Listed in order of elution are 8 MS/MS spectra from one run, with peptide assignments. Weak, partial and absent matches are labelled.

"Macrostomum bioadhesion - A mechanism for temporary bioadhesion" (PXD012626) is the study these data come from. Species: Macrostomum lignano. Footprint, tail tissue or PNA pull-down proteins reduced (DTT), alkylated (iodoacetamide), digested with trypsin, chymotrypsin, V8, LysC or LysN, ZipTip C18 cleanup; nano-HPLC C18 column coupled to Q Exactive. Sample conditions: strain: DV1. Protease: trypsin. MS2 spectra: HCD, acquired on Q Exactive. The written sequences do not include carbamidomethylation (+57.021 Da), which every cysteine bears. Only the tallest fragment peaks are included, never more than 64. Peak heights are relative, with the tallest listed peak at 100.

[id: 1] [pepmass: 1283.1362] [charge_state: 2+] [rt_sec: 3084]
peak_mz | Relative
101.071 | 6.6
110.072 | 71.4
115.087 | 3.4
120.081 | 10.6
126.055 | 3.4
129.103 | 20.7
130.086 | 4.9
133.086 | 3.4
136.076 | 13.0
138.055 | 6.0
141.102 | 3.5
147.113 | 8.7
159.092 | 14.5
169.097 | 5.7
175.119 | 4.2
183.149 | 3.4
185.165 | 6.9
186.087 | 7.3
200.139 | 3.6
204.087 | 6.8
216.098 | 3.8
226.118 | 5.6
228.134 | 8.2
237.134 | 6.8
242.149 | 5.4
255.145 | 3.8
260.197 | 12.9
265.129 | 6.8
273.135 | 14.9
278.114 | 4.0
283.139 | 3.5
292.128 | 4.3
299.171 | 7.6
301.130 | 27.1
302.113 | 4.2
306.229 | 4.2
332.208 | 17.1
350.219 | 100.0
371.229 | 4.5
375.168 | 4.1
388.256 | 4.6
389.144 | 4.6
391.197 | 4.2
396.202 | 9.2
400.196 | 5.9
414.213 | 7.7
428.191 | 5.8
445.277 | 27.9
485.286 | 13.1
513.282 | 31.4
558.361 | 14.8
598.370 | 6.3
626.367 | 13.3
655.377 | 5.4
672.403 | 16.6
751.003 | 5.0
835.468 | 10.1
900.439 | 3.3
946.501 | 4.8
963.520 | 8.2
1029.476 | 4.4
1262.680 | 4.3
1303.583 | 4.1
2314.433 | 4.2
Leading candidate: LVHYLCNESADWIQYNLGQLK with an M+1 precursor - 99%
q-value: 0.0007; Neutral mass: 2564.258 Da (M+1 peak)
Annotation: 101.071 = immonium Q; 110.072 = immonium H; 129.103 = y1-H2O; 130.086 = y1-NH3; 136.076 = immonium Y; 147.113 = y1; 159.092 = immonium W; 185.165 = a2; 186.087 = int GQ; 200.139 = int NL-CO; 228.134 = int NL; 237.134 = int VH; 242.149 = int IQ; 260.197 = y2; 273.135 = int HY-CO; 278.114 = int YN; 292.128 = int QY; 299.171 = int LGQ; 301.130 = int HY; 302.113 = int DW; 332.208 = b3-H2O; 350.219 = b3; 371.229 = y3-NH3; 388.256 = y3; 391.197 = int YNL; 400.196 = int VHY; 414.213 = int HYL; 445.277 = y4; 485.286 = a4; 513.282 = b4; 558.361 = y5; 598.370 = a5; 626.367 = b5; 655.377 = y6-NH3; 672.403 = y6; 835.468 = y7; 900.439 = b7; 946.501 = y8-NH3; 963.520 = y8; 1029.476 = b8; 1262.680 = y10

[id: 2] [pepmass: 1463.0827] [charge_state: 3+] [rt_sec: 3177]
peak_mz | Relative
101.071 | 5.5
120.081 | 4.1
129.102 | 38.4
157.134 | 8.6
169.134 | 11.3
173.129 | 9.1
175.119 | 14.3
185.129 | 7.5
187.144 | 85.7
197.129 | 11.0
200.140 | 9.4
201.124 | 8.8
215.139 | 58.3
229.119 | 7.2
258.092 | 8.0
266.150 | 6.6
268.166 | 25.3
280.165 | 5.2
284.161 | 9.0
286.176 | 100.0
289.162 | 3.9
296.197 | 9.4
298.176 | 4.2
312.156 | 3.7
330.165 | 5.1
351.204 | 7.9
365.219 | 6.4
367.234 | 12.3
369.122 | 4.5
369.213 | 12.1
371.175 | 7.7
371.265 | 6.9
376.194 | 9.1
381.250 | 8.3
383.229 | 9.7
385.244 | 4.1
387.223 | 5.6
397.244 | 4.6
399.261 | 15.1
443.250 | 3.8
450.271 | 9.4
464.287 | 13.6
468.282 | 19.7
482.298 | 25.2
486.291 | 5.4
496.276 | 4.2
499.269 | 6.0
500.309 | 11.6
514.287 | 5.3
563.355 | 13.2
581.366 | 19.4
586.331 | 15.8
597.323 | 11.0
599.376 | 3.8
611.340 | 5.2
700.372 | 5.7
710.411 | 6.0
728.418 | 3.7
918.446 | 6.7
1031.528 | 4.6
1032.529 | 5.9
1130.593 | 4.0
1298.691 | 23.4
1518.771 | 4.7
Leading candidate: TIALTVEPCIKEQGCDLEAKPVSVVEGYPAVLSMNPLSNR with an M+2 precursor - 90%
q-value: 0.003; Neutral mass: 4386.226 Da (M+2 peak)
Annotation: 101.071 = immonium Q; 157.134 = int IA-CO; 173.129 = int TV-CO; 175.119 = y1; 185.129 = int IA; 187.144 = a2; 197.129 = b2-H2O; 200.140 = int AK; 201.124 = int TV; 215.139 = b2; 229.119 = int VE; 258.092 = int PC; 266.150 = int PVS-H2O; 268.166 = b3-H2O; 280.165 = int PLS-H2O; 284.161 = int PVS; 286.176 = b3; 289.162 = y2; 298.176 = int PLS; 312.156 = int TVE-H2O; 330.165 = int TVE; 371.175 = int PCI; 371.265 = a4; 376.194 = y3; 381.250 = b4-H2O; 383.229 = int PVSV; 385.244 = int ALTV; 399.261 = b4; 443.250 = int LTVE; 468.282 = int PAVLS; 482.298 = b5-H2O; 499.269 = int PCIK; 500.309 = b5; 581.366 = b6-H2O; 586.331 = y5; 599.376 = b6; 611.340 = int PVSVVE; 700.372 = y6; 710.411 = b7-H2O; 728.418 = b7; 918.446 = y8; 1031.528 = y9; 1032.529 = y9 isotope; 1130.593 = y10; 1298.691 = y12; 1518.771 = y14

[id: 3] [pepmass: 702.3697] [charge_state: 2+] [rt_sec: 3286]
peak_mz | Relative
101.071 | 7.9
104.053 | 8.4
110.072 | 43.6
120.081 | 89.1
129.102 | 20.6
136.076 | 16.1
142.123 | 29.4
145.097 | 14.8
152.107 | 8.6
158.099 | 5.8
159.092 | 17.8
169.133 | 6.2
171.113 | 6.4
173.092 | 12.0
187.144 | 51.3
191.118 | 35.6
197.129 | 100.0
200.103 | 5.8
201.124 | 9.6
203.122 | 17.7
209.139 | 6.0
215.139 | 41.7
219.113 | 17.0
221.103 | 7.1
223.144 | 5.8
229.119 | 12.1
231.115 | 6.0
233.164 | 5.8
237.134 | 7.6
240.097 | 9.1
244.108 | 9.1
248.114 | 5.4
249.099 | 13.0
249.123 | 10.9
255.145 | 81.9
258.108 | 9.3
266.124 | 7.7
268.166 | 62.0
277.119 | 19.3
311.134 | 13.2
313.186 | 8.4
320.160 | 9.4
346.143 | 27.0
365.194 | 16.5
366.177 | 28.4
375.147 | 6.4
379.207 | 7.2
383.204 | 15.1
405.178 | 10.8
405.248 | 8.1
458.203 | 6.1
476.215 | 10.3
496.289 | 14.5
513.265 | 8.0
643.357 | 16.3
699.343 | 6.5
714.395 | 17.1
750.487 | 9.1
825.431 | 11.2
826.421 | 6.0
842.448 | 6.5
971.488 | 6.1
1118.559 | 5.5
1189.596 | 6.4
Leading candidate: ITAFEQAFLQHV - 99%
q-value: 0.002; Neutral mass: 1402.725 Da
Annotation: 101.071 = immonium Q; 110.072 = immonium H; 120.081 = immonium F; 145.097 = int TA-CO; 173.092 = int TA; 187.144 = a2; 191.118 = int AF-CO; 197.129 = b2-H2O; 200.103 = int QA; 215.139 = b2; 219.113 = int AF; 237.134 = y2-H2O; 240.097 = int EQ-H2O; 249.123 = int FE-CO; 255.145 = y2; 258.108 = int EQ; 266.124 = int QH; 268.166 = b3-H2O; 277.119 = int FE; 320.160 = int TAF; 365.194 = y3-H2O; 366.177 = y3-NH3; 379.207 = int LQH; 383.204 = y3; 405.178 = int FEQ; 476.215 = int AFEQ; 496.289 = y4; 643.357 = y5; 714.395 = y6; 825.431 = y7-NH3; 842.448 = y7; 971.488 = y8; 1118.559 = y9; 1189.596 = y10

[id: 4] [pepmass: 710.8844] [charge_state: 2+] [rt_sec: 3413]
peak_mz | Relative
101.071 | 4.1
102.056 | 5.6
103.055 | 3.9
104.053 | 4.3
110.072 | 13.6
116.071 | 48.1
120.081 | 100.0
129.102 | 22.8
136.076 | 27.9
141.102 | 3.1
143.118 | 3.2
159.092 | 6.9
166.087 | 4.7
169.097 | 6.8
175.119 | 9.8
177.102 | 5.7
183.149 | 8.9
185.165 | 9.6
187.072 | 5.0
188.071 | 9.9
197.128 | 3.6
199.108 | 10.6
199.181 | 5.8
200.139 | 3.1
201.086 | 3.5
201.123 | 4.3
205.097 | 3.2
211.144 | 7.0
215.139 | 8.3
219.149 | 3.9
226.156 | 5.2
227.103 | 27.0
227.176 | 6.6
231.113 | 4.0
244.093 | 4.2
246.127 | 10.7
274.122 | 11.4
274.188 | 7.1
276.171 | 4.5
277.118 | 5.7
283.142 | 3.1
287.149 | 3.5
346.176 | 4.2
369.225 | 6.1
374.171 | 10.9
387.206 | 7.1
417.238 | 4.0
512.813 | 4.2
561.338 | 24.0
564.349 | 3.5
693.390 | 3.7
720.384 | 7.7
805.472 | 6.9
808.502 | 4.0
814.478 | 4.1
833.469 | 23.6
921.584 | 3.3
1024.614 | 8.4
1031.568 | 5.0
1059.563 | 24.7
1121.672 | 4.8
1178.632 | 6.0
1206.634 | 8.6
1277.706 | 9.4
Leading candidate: FRPATFLPEFVP - 80%
Neutral mass: 1419.754 Da
Annotation: 102.056 = immonium E; 116.071 = y1; 120.081 = immonium F; 197.128 = y2-H2O; 215.139 = y2; 287.149 = b2-NH3; 374.171 = int PEF; 417.238 = b7²⁺; 720.384 = b6; 805.472 = a7; 833.469 = b7; 1031.568 = a9; 1059.563 = b9; 1178.632 = a10; 1206.634 = b10

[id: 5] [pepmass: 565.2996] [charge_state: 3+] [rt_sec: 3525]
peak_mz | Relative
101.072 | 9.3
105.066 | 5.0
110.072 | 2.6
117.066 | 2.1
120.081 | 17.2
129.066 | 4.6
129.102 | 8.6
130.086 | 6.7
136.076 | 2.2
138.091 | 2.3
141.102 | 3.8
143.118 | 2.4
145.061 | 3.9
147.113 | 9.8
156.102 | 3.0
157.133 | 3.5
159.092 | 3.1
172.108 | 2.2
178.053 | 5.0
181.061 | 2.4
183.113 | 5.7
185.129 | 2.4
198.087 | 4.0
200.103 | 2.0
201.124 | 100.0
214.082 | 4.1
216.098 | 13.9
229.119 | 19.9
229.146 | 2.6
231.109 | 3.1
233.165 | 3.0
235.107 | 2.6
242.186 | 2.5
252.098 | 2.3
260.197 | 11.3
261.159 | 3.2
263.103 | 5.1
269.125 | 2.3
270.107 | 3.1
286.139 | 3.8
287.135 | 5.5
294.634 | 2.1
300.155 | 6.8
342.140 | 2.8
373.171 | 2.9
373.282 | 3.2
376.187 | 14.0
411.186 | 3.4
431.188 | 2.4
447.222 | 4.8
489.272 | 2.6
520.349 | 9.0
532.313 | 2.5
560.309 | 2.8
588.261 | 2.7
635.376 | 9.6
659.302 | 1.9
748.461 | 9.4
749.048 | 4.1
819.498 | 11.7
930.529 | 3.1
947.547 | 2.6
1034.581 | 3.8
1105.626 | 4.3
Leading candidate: DLGSSQASQALDFLLK with an M+1 precursor - 99%
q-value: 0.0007; From protein: Uncharacterized protein (BOX15_Mlig011213g1, A0A267F9R6); Neutral mass: 1692.877 Da (M+1 peak)
Annotation: 101.072 = immonium Q; 117.066 = int GS-CO; 120.081 = immonium F; 129.102 = y1-H2O; 130.086 = y1-NH3; 145.061 = int GS; 147.113 = y1; 157.133 = int AL-CO; 172.108 = int QA-CO; 185.129 = int AL; 198.087 = int SQ-H2O; 200.103 = int QA; 201.124 = a2; 216.098 = int SQ; 229.119 = b2; 233.165 = int FL-CO; 235.107 = int DF-CO; 242.186 = y2-H2O; 260.197 = y2; 261.159 = int FL; 263.103 = int DF; 269.125 = int SQA-H2O; 286.139 = b3; 287.135 = int SQA; 300.155 = int ALD; 373.171 = b4; 373.282 = y3; 376.187 = int LDF; 447.222 = int ALDF; 489.272 = int LDFL; 520.349 = y4; 588.261 = b6; 635.376 = y5; 659.302 = b7; 748.461 = y6; 819.498 = y7; 930.529 = y8-NH3; 1034.581 = y9; 1105.626 = y10

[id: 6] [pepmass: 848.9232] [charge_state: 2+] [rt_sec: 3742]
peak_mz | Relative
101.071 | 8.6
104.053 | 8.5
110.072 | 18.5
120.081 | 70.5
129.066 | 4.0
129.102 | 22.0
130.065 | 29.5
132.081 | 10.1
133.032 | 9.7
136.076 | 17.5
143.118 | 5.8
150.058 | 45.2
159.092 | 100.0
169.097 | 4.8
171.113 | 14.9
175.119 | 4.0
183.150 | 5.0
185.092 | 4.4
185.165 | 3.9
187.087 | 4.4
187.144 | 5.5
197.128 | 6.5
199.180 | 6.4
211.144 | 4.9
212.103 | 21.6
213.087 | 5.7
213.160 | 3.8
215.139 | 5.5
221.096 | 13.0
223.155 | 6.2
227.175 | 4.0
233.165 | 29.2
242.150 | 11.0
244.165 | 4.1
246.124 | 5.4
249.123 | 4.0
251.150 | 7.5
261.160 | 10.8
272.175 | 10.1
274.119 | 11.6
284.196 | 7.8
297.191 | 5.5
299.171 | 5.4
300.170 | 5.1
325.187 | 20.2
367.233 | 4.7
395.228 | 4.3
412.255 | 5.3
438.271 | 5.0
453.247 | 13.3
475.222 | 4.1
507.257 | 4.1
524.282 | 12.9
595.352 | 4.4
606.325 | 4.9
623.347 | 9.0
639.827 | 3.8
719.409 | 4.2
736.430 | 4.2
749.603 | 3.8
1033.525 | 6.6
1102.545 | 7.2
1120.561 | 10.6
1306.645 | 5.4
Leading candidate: FLTDSRELASWLGAM - 65%
Neutral mass: 1695.832 Da
Annotation: 101.071 = int GA-CO; 104.053 = immonium M; 120.081 = immonium F; 129.066 = int GA; 143.118 = int LG-CO; 150.058 = y1; 159.092 = immonium W; 171.113 = int LG; 187.144 = int LT-CO; 197.128 = int LT-H2O; 215.139 = int LT; 221.096 = y2; 233.165 = a2; 242.150 = int LGA; 246.124 = int SW-CO; 261.160 = b2; 272.175 = int WL-CO; 274.119 = int SW; 300.170 = int WL; 1033.525 = b9; 1102.545 = b10-H2O; 1120.561 = b10; 1306.645 = b11

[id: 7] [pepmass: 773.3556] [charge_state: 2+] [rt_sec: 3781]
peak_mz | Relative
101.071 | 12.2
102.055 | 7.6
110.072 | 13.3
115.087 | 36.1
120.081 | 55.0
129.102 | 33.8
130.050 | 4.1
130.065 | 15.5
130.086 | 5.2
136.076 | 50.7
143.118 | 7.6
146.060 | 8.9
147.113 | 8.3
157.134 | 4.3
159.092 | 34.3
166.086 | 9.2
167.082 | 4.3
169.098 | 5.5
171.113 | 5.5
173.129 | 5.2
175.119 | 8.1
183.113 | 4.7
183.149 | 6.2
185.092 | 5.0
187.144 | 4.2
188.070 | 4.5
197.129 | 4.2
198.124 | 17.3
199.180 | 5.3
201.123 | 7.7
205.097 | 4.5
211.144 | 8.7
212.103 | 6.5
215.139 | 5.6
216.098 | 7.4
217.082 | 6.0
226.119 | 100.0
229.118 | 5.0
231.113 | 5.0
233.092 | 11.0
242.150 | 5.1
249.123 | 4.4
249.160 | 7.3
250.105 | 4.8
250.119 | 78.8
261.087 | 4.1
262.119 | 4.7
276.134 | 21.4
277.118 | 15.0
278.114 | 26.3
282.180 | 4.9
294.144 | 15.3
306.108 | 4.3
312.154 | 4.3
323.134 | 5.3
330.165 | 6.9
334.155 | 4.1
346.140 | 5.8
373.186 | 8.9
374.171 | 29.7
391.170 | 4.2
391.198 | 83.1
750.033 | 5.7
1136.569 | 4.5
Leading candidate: NYLDTFWTNPQF - 60%
Neutral mass: 1544.697 Da
Annotation: 101.071 = immonium Q; 120.081 = immonium F; 136.076 = immonium Y; 159.092 = immonium W; 166.086 = y1; 198.124 = int PQ-CO; 201.123 = int LD-CO; 212.103 = int NP; 216.098 = int TN; 217.082 = int DT; 226.119 = int PQ; 229.118 = int LD; 231.113 = int TF-H2O; 249.123 = int TF; 250.119 = a2; 261.087 = b2-NH3; 276.134 = y2-H2O; 277.118 = y2-NH3; 278.114 = b2; 294.144 = y2; 312.154 = int LDT-H2O; 330.165 = int LDT; 334.155 = int FW; 373.186 = b3-H2O; 374.171 = b3-NH3; 391.198 = b3

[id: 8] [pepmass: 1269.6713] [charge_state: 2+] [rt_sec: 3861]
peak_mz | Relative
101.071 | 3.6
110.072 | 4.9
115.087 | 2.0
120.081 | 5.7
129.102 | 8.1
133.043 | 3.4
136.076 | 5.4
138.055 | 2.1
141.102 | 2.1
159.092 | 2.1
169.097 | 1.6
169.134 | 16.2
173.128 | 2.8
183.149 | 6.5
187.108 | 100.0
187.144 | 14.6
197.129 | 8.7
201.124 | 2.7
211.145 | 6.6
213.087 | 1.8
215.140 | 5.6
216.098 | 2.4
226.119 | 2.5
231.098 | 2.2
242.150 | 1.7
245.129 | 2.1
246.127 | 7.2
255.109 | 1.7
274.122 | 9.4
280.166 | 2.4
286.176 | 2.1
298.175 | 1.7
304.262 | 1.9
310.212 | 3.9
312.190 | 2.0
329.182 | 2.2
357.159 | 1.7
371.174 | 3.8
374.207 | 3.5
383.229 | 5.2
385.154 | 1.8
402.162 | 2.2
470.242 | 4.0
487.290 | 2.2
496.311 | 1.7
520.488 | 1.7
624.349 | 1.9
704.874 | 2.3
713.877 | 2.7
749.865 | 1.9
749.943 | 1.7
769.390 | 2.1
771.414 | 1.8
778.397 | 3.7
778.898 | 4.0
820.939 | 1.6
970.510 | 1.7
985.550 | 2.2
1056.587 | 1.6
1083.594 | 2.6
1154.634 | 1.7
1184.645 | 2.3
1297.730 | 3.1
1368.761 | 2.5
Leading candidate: TIPLYLHFAQLAGNTEICLPVPA - 99%
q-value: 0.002; Neutral mass: 2537.328 Da
Annotation: 101.071 = immonium Q; 110.072 = immonium H; 120.081 = immonium F; 133.043 = immonium C(cam); 136.076 = immonium Y; 169.097 = y2-H2O; 183.149 = int IP-CO; 187.108 = y2; 187.144 = a2; 197.129 = b2-H2O; 211.145 = int IP; 213.087 = int TE-H2O; 215.140 = b2; 216.098 = int NT; 231.098 = int TE; 242.150 = int QL; 246.127 = int IC-CO; 274.122 = int IC; 286.176 = y3; 310.212 = int LPV; 312.190 = b3; 371.174 = int CLP; 374.207 = int PLY; 383.229 = y4; 402.162 = int GNTE; 470.242 = int CLPV; 487.290 = int IPLY; 496.311 = y5; 624.349 = int PLYLH; 771.414 = int PLYLHF; 820.939 = b15²⁺; 985.550 = b8; 1056.587 = b9; 1184.645 = b10; 1297.730 = b11; 1368.761 = b12